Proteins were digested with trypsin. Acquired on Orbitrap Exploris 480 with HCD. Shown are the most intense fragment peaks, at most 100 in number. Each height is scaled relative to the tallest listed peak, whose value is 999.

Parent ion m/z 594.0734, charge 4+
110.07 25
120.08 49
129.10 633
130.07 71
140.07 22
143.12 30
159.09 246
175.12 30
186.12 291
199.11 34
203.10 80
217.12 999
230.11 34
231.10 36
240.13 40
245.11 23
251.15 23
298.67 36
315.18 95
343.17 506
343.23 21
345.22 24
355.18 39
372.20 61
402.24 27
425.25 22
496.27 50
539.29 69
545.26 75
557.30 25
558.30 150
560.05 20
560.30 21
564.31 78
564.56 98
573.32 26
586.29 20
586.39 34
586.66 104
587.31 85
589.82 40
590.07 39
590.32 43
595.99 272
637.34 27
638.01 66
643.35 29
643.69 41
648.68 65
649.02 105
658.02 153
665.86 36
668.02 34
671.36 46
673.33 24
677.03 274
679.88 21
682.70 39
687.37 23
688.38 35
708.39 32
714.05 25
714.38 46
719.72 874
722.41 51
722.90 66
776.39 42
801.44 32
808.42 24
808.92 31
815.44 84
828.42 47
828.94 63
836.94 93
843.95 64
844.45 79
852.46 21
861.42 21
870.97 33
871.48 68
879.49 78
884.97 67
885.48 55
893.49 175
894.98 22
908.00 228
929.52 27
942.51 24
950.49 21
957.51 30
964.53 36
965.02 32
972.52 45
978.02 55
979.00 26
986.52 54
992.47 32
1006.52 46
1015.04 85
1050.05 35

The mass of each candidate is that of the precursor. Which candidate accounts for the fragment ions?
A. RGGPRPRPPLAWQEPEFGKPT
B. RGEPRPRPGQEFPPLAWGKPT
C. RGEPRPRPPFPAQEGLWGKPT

C: RGEPRPRPPFPAQEGLWGKPT.

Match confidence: near certain
What each peak is: 217.12 is y2 | 345.22 is y3 | 402.24 is y4 | 343.17 is b3 | 298.67 is b5^2+ | 425.25 is b7^2+ | 679.88 is b12^2+ | 496.27 is b13^3+ | 808.42 is b14^2+ | 539.29 is b14^3+ | 836.94 is b15^2+ | 558.30 is b15^3+ | 893.49 is b16^2+ | 595.99 is b16^3+ | 986.52 is b17^2+ | 658.02 is b17^3+ | 1015.04 is b18^2+ | 677.03 is b18^3+ | 719.72 is b19^3+ | 199.11 is y2-18 | 929.52 is b8-17 | 587.31 is b10-17^2+ | 671.36 is b12-17^2+ | 828.42 is b15-17^2+ | 884.97 is b16-17^2+ | 978.02 is b17-17^2+ | 1006.52 is b18-17^2+ | 315.18 is a3 | 589.82 is precursor-17^4+ | 186.12 is int. GK | 372.20 is int. WGK | 120.08 is Imm-F | 159.09 is Imm-W | 590.07 is precursor-17^4+ iso1 | 808.92 is b14^2+ iso1